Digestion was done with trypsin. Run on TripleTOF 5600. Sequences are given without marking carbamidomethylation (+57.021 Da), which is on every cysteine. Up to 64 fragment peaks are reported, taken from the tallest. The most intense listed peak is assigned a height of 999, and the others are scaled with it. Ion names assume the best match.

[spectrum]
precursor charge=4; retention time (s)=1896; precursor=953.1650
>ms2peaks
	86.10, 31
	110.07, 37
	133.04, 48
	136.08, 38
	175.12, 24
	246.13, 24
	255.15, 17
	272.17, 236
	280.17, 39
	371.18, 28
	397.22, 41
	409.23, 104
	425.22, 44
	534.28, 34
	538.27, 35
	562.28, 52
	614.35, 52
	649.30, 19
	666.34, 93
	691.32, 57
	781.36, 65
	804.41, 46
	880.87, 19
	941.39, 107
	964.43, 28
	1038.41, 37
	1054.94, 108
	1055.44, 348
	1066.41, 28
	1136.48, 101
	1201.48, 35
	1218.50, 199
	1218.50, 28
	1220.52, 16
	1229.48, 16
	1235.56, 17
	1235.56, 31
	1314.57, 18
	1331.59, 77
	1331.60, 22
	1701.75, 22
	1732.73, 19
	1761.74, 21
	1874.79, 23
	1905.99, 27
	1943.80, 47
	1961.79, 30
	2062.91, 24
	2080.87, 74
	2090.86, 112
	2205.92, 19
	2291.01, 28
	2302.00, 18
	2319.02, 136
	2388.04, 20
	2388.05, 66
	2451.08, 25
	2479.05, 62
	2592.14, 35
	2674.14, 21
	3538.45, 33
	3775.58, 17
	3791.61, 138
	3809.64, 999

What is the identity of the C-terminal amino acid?
Arginine, symbol R.

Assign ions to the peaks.
86.10,L/I immonium
110.07,H immonium
133.04,C(cam) immonium
136.08,Y immonium
175.12,y1+
255.15,y2-NH3+
272.17,y2+
371.18,int PLC
409.23,y3+
425.22,b4+
534.28,a5+
538.27,y4+
562.28,b5+
649.30,y5-NH3+
666.34,y5+
691.32,b6+
781.36,y6+
804.41,b7+
880.87,b16++
941.39,y7+
964.43,b8+
1038.41,y8-NH3+
1054.94,b20++
1055.44,y8+
1136.48,b10+
1201.48,y9-NH3+
1218.50,y9+
1235.56,b11+
1314.57,y10-NH3+
1331.59,y10+
1701.75,y13+
1761.74,y30++
1874.79,b18+
1943.80,b19-H2O+
1961.79,b19+
2090.86,b20-H2O+
2205.92,b21+
2291.01,a22+
2302.00,b22-NH3+
2319.02,b22+
2479.05,b23+
2592.14,b24+
2674.14,y23+
3538.45,b31+
3809.64,precursor+

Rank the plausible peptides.
1. VTSHHELCGDVCGGNHGGSFPLCLYNCDQEHPR - 0.99

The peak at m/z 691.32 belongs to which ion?
m/z 691.32 is assigned as b6+, that is, the first 6 residues (VTSHHE), charge 1+.

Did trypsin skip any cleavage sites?
No.

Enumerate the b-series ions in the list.
b4, b5, b6, b7, b8, b10, b11, b16, b18, b19, b20, b21, b22, b23, b24 and b31.

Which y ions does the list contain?
y1, y2, y3, y4, y5, y6, y7, y8, y9, y10, y13, y23 and y30.